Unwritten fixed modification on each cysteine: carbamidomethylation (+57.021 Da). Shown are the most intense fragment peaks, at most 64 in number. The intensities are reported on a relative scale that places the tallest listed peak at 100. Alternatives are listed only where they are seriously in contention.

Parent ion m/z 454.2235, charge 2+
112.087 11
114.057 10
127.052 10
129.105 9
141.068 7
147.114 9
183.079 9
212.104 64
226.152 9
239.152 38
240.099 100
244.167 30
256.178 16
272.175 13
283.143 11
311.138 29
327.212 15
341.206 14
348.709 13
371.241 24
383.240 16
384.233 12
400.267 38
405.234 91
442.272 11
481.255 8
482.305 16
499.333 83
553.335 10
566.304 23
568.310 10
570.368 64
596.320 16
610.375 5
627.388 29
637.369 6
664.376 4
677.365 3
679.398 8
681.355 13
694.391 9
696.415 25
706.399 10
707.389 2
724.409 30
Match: [Acetyl]-AS[Phospho]GAVRPK - very strong
PTMs: acetylation on the N-terminus and phosphorylation on S2 | Calculated mass: 906.4324 Da | Precursor error: +0.0 ppm | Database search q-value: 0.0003 | Order not fixed by the main ion series: none
Peaks accounted for: y1 = 147.11, y2 = 244.17, y3 = 400.27, y4 = 499.33, y5 = 570.37, y6 = 627.39, b1 = 114.06, y3-NH3 = 383.24, y4-NH3 = 482.31, y5-NH3 = 553.34, y6-NH3 = 610.38, y7-H3PO4 = 696.42, y7-H3PO4^2 = 348.71, b2-H3PO4 = 183.08, b3-H3PO4 = 240.10, b4-H3PO4 = 311.14, b6-H3PO4 = 566.30, p-H3PO4^2 = 405.23, int(VR) = 256.18, int(AVR) = 327.21, int(GAVR) = 384.23, immonium R-NH3 = 112.09

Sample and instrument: Experimental condition: organism: Hordeum vulgare; material: seed embryo; extract: phosphopeptide enrichment (HAMMOC). Proteins were proteolysed with trypsin. Instrument | TripleTOF 5600.